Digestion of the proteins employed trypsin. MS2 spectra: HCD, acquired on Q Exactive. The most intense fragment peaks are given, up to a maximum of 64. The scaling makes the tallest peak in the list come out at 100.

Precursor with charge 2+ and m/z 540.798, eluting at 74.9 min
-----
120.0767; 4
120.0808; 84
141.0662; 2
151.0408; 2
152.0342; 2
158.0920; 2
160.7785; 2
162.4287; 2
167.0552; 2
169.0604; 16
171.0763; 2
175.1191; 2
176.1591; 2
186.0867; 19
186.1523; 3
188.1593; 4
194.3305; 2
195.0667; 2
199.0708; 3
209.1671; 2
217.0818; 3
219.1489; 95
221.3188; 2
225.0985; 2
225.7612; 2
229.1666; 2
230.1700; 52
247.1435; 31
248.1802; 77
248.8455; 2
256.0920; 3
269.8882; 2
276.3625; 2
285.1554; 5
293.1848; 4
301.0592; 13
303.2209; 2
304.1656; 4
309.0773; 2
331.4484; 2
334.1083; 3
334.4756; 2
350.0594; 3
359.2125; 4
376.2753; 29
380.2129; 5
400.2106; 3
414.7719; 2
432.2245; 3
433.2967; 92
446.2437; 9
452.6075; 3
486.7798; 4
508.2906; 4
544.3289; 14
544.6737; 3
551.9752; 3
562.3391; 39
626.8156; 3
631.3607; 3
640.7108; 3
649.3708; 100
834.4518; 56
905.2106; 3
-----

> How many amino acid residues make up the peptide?
Peptide length = 8 residues.

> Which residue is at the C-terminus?
Lysine, written K.

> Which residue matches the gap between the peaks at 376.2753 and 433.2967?
The gap equals 57.0214 and corresponds to glycine (G), which has a residue mass of 57.0215.

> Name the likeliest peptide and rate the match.
FVGQSEGK[TMT6plex] - almost certain

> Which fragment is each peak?
649.37 -> y4, 219.15 -> a2, 433.30 -> y2, 120.08 -> imm(F), 834.45 -> y6, 230.17 -> intact tag, 562.34 -> y3, 247.14 -> b2, 376.28 -> y1, 186.09 -> int. GQ, 544.33 -> y3-H2O, 285.16 -> int. VGQ, 380.21 -> y5-H2O^2+, 304.17 -> b3, 631.36 -> y4-H2O, 432.22 -> b4, 217.08 -> int. SE, 199.07 -> int. SE-H2O, 158.09 -> int. GQ-CO

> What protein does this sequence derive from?
SAFB-like transcription modulator (SLTM, Q9NWH9), residues 796 to 803.

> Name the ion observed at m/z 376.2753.
The ion observed at m/z 376.2753 is y1. It represents the last residue (K), charge 1+.